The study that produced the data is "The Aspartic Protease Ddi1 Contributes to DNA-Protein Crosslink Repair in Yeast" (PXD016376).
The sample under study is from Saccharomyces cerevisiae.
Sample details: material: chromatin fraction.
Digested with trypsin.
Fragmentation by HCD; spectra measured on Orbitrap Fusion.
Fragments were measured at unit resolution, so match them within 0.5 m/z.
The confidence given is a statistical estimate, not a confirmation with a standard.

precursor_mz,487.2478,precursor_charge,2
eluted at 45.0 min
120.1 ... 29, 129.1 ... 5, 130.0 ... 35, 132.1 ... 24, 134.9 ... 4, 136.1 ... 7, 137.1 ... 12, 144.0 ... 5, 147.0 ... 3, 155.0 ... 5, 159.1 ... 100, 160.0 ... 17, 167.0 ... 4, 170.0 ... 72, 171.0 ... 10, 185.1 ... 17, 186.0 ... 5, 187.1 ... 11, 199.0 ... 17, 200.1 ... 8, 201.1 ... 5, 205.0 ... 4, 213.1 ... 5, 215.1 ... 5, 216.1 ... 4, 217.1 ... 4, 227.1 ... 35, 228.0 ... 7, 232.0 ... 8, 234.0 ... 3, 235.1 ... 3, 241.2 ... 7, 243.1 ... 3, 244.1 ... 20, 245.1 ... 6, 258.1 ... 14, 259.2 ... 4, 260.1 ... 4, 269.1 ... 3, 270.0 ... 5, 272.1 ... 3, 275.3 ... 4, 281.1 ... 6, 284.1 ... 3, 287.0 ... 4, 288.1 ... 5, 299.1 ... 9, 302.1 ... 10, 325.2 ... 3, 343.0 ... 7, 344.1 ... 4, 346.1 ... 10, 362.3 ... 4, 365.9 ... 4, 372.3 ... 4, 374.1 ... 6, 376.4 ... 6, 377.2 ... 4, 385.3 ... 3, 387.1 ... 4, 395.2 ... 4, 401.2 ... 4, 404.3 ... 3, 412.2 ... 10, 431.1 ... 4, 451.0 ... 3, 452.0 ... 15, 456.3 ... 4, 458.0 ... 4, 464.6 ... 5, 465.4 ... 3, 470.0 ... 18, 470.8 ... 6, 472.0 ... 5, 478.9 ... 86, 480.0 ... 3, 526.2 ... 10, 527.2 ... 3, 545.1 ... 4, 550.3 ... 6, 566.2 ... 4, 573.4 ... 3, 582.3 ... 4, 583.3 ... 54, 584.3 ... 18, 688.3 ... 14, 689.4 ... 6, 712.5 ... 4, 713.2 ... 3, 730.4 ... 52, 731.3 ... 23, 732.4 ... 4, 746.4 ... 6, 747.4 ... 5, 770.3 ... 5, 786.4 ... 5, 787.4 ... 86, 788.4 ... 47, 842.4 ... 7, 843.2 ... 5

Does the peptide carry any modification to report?
Reportable modification: yes; a heavy SILAC label on R8.

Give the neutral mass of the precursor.
Evaluating 2 × (m/z − 1.00728) gives 972.481 Da.

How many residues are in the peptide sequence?
The peptide is 8 residues long.

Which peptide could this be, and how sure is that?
{"WGFGNLNR(+10.01)": "99%"}

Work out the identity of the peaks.
120.1  immonium F
167.0  y1-H2O
185.1  y1
244.1  b2
281.1  y2-H2O
299.1  y2
395.2  y3-NH3
412.2  y3
526.2  y4
527.2  y4 isotope
545.1  b5-NH3
566.2  y5-NH3
583.3  y5
584.3  y5 isotope
730.4  y6
731.3  y6 isotope
770.3  y7-NH3
787.4  y7
788.4  y7 isotope